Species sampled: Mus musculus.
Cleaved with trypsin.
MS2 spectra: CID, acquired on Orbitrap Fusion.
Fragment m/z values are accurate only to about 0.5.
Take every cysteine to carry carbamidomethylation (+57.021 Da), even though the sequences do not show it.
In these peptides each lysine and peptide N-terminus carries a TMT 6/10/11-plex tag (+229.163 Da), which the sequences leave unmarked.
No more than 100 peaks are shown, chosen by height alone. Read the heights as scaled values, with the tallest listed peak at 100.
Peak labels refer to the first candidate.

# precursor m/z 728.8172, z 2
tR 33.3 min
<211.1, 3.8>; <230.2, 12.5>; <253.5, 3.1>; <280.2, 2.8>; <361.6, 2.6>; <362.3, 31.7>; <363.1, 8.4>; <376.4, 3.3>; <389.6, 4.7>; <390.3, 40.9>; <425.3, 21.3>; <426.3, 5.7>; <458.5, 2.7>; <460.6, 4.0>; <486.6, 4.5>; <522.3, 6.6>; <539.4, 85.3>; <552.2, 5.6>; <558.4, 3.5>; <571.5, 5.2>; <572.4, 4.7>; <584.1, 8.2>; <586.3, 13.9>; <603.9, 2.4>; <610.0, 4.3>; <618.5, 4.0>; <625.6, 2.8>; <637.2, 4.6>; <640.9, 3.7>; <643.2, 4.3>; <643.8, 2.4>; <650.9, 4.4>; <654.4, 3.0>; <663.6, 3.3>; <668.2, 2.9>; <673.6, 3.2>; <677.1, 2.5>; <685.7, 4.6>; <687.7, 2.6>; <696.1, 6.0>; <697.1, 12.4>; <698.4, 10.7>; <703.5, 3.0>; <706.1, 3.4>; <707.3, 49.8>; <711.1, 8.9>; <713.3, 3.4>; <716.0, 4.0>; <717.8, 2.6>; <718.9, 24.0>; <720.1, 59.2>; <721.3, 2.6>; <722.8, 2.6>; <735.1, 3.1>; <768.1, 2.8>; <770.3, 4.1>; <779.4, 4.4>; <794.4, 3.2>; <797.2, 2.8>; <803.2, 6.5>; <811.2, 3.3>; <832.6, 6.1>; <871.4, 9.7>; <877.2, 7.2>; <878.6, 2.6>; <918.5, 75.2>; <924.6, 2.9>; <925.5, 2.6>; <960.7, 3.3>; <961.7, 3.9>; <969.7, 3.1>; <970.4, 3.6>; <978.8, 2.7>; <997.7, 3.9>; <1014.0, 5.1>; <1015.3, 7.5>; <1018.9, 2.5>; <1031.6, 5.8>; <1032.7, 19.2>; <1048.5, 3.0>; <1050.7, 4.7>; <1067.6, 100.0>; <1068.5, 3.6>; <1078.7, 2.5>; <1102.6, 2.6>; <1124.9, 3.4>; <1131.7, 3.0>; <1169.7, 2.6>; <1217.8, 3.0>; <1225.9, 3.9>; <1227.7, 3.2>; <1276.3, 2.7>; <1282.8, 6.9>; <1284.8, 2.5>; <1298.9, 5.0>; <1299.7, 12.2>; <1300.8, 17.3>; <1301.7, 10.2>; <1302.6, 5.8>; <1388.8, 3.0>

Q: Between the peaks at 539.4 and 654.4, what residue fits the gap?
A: That is a gap of 115.0, so it matches aspartate (D) (residue mass 115.0).

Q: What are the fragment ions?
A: 539.4 is y4, 654.4 is y5, 871.4 is y7, 1067.6 is y9, 390.3 is b1, 586.3 is b3, 918.5 is b6, 1282.8 is b9, 522.3 is y4-NH3, 362.3 is a1, 558.4 is a3, 720.1 is precursor-H2O 2+, 1068.5 is y9 13C

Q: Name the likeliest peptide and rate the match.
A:
  CPVGCDCFGR [almost certain]

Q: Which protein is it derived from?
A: Carboxypeptidase N subunit 2 (Cpn2, Q9DBB9), residues 22 to 31.

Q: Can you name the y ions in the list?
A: y4, y5, y7 and y9.